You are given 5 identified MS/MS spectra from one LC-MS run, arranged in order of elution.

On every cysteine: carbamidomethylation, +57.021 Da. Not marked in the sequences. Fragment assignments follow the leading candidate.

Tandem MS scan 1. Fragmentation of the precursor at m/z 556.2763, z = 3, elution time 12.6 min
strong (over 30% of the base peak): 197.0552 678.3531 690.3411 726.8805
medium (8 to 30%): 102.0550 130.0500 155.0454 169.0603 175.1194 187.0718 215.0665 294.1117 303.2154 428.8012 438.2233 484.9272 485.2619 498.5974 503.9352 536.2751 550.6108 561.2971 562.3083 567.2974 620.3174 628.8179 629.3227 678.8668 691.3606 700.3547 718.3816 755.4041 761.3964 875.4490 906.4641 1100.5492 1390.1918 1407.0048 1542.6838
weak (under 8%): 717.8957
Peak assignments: 175.1194 -> y1 +R, 303.2154 -> y2 +K, 561.2971 -> y4 +EE, 690.3411 -> y5 +E, 1100.5492 -> y9, 628.8179 -> y10^2+ +R, 678.3531 -> y11^2+ +V, 726.8805 -> y12^2+ +P, 484.9272 -> y12^3+, 755.4041 -> y13^2+ +G, 215.0665 -> b2 +[+42.0106]-DG, 567.2974 -> b5 +PVR, 620.3174 -> y10-17^2+, 718.3816 -> y12-17^2+, 197.0552 -> b2-18, 294.1117 -> b3-18, 130.0500 -> a1, 187.0718 -> a2, 550.6108 -> p-17^3+, 102.0550 -> imm E, 629.3227 -> y10^2+ 13C
Peptide: [+42.0106]-DGPVRPQNAEEEKR
Match probability: 99%
Share of listed intensity explained: 68%

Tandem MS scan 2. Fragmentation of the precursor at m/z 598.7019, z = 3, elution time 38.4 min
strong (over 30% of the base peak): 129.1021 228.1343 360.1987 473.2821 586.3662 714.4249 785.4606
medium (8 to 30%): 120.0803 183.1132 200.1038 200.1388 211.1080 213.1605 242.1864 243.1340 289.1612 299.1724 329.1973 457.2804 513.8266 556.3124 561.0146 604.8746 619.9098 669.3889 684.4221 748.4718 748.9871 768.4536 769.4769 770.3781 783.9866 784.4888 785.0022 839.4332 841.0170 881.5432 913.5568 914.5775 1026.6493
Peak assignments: 289.1612 -> y3 +GGR, 360.1987 -> y4 +A, 473.2821 -> y5 +L, 586.3662 -> y6 +I, 714.4249 -> y7 +Q, 785.4606 -> y8 +A, 913.5568 -> y9 +K, 457.2804 -> y9^2+, 1026.6493 -> y10 +L, 513.8266 -> y10^2+, 619.9098 -> y12^2+ +IV, 684.4221 -> y13^2+ +E, 748.4718 -> y14^2+ +K, 783.9866 -> y15^2+ +A, 841.0170 -> y16^2+ +N, 228.1343 -> b2 +LN, 299.1724 -> b3 +A, 556.3124 -> b5 +KE, 669.3889 -> b6 +I, 768.4536 -> b7 +V, 881.5432 -> b8 +L, 604.8746 -> b11^2+ +KAQ, 211.1080 -> b2-17, 200.1388 -> a2, 200.1038 -> int. AQ, 213.1605 -> int. IV, 242.1864 -> int. LK, 243.1340 -> int. EI, 784.4888 -> y15^2+ 13C
Peptide: LNAKEIVLKAQILAGGR
Match probability: 99%
Share of listed intensity explained: 76%

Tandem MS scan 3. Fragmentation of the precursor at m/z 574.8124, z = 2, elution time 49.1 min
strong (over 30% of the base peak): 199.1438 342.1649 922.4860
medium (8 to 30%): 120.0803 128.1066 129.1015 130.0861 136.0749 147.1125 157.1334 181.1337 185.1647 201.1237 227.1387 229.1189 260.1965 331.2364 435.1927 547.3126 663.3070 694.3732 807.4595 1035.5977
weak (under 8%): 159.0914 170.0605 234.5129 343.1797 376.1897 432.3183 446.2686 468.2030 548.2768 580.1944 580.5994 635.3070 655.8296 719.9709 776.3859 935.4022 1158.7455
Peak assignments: 147.1125 -> y1 +K, 260.1965 -> y2 +I, 331.2364 -> y3 +A, 547.3126 -> y5 +TD, 694.3732 -> y6 +F, 807.4595 -> y7 +L, 922.4860 -> y8 +D, 227.1387 -> b2 +[+42.0106]-AI, 342.1649 -> b3 +D, 129.1015 -> y1-18, 130.0861 -> y1-17, 199.1438 -> a2, 201.1237 -> int. ID-28, 229.1189 -> int. ID, 120.0803 -> imm F
Peptide: [+42.0106]-AIDLFTDAIK
Match probability: 99%
Share of listed intensity explained: 70%

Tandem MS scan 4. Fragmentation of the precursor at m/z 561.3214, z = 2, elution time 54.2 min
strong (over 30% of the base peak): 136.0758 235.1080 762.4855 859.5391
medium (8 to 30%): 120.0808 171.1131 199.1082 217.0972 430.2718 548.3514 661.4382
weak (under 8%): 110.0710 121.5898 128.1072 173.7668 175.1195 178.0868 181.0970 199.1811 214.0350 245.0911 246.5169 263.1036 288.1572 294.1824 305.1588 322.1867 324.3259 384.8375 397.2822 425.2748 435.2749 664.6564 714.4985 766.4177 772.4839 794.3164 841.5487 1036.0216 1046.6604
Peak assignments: 175.1195 -> y1 +R, 322.1867 -> y2 +F, 435.2749 -> y3 +L, 548.3514 -> y4 +L, 661.4382 -> y5 +L, 762.4855 -> y6 +T, 859.5391 -> y7 +P, 430.2718 -> y7^2+, 263.1036 -> b2 +[+42.0106]-GY, 305.1588 -> y2-17, 245.0911 -> b2-18, 235.1080 -> a2, 171.1131 -> int. PT-28, 181.0970 -> int. PT-18, 199.1082 -> int. PT, 425.2748 -> int. PTLL, 120.0808 -> imm F, 136.0758 -> imm Y
Peptide: [+42.0106]-GYPTLLLFR
Match probability: 99%
Share of listed intensity explained: 79%

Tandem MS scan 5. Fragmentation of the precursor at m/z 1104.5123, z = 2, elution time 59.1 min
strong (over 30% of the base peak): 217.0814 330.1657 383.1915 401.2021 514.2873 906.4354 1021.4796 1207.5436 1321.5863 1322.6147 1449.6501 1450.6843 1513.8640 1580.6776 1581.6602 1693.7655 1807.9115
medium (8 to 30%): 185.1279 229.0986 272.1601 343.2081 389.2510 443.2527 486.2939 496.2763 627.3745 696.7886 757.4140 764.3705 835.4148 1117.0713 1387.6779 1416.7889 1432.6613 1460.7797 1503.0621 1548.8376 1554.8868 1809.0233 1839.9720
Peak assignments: 389.2510 -> y3 +LTR, 764.3705 -> y6 +MED, 906.4354 -> y8 +AA, 1207.5436 -> y10 +WD, 1321.5863 -> y11 +N, 1449.6501 -> y12 +Q, 1580.6776 -> y13 +M, 1693.7655 -> y14 +L, 185.1279 -> b2 +LA, 272.1601 -> b3 +S, 401.2021 -> b4 +E, 514.2873 -> b5 +I, 627.3745 -> b6 +L, 383.1915 -> b4-18, 496.2763 -> b5-18, 486.2939 -> a5, 217.0814 -> int. SE, 330.1657 -> int. SEI, 443.2527 -> int. SEIL
Peptide: LASEILMQNWDAAMEDLTR at M+1
Match probability: 90%
Share of listed intensity explained: 62%

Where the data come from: Sample origin: Homo sapiens. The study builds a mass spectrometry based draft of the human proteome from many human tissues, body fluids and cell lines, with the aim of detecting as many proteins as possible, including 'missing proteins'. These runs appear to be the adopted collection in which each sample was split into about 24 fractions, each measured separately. Protease: trypsin. Fragmented using HCD.